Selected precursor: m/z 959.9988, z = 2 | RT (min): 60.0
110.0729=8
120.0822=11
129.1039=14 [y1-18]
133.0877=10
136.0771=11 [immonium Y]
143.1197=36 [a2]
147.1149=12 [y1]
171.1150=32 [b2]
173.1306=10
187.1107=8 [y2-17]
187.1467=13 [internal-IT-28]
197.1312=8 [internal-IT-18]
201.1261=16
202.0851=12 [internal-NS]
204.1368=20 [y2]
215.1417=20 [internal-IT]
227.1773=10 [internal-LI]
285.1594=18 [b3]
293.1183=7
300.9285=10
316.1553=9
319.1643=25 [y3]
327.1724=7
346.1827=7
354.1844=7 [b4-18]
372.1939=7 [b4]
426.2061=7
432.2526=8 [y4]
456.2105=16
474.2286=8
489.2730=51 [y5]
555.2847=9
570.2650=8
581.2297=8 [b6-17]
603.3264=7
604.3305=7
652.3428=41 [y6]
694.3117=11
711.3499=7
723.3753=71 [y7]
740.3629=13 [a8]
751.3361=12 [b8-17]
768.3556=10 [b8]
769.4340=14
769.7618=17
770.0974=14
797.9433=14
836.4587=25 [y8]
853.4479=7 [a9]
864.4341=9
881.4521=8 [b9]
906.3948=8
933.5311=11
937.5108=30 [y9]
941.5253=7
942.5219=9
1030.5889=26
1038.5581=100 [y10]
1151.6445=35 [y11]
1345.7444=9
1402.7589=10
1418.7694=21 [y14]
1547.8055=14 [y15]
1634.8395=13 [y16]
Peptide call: AVNSEN(-nh3)GLITTIAYGLDGK
Conf.: likely
Precursor neutral mass: 1917.983 Da

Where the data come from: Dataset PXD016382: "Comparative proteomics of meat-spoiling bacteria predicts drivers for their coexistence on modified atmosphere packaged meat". Proteolytic enzyme: trypsin. The mass spectrometer used was Q Exactive HF-X, with HCD as the fragmentation method.